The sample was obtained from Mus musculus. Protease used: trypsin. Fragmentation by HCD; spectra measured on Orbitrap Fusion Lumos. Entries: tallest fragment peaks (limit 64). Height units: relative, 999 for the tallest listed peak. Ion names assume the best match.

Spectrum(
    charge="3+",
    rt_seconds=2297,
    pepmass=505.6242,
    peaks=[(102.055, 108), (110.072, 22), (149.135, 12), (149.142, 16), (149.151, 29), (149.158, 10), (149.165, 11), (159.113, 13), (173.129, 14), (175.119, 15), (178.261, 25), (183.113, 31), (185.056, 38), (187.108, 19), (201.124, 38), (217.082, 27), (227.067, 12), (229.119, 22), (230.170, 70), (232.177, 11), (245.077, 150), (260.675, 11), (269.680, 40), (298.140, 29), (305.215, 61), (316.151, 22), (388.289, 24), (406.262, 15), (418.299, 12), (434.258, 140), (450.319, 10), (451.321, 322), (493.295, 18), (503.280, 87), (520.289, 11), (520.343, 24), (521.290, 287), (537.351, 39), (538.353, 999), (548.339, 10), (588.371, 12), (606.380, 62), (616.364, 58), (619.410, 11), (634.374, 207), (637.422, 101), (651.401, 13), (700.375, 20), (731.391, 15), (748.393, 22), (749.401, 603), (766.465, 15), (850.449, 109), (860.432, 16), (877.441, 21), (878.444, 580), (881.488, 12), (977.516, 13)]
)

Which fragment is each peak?
ion	m/z
y1	451.321
y2	538.353
y2(2+)	269.680
y3	637.422
y4	766.465
y5	881.488
b1	434.258
b2	521.290
b3	634.374
b4	749.401
b5	878.444
b6	977.516
y2-H2O	520.343
y2-H2O(2+)	260.675
y3-H2O	619.410
b2-H2O	503.280
b3-H2O	616.364
b4-H2O	731.391
b5-H2O	860.432
a1	406.262
a2	493.295
a3	606.380
a5	850.449
internal VS-CO	159.113
internal SL-CO	173.129
internal SL-H2O	183.113
internal VS	187.108
internal SL	201.124
internal DE-CO	217.082
internal DE-H2O	227.067
internal LD	229.119
internal DE	245.077
internal SLD-H2O	298.140
internal SLD	316.151
Imm-E	102.055
tag ion	305.215

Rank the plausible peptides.
[TMTpro]-ESLDEVSK[TMTpro]
Probability correct: 99%

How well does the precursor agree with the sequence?
A theoretical m/z of 505.6234 puts the error at +1.5 ppm.